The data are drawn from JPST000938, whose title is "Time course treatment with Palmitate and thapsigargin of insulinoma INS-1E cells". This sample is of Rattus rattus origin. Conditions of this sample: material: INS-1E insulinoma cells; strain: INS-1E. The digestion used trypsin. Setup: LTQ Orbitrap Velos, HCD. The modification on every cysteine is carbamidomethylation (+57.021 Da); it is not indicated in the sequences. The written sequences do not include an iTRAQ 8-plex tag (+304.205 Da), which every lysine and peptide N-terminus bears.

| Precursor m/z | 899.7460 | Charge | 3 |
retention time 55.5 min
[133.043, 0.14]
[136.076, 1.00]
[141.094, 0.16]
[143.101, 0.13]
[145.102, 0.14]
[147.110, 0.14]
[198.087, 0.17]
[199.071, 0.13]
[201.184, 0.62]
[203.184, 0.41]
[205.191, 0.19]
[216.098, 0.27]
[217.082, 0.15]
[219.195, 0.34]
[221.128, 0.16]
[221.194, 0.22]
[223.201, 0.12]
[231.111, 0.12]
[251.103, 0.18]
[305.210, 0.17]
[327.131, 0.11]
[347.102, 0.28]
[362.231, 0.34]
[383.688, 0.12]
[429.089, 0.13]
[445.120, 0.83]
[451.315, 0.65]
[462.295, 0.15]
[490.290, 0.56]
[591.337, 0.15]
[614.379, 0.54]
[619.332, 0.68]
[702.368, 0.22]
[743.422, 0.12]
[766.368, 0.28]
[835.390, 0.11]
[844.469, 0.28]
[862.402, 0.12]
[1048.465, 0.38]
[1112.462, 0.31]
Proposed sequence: GQEM[Oxidation]CADYSENTFTEYK (confidence 0.99)
Mass error: -1.3 ppm | Matched intensity: 64% | Bonds covered: 9 of 16 | From protein: Vitamin D-binding protein (Gc, P04276) | Location: 403-419 | Measured neutral mass: 2696.216 Da
Fragment ions: 133.043 is C(cam) immonium, 136.076 is Y immonium, 198.087 is int NT-H2O, 199.071 is int SE-H2O, 216.098 is int NT, 217.082 is int SE, 251.103 is int YS, 305.210 is whole tag, 347.102 is int CAD, 362.231 is b(1), 451.315 is y(1), 462.295 is a(2), 490.290 is b(2), 591.337 is a(3), 614.379 is y(2), 619.332 is b(3), 702.368 is b(4)-CH4SO, 743.422 is y(3), 766.368 is b(4), 844.469 is y(4), 862.402 is b(5)-CH4SO, 1048.465 is b(7)-CH4SO, 1112.462 is b(7)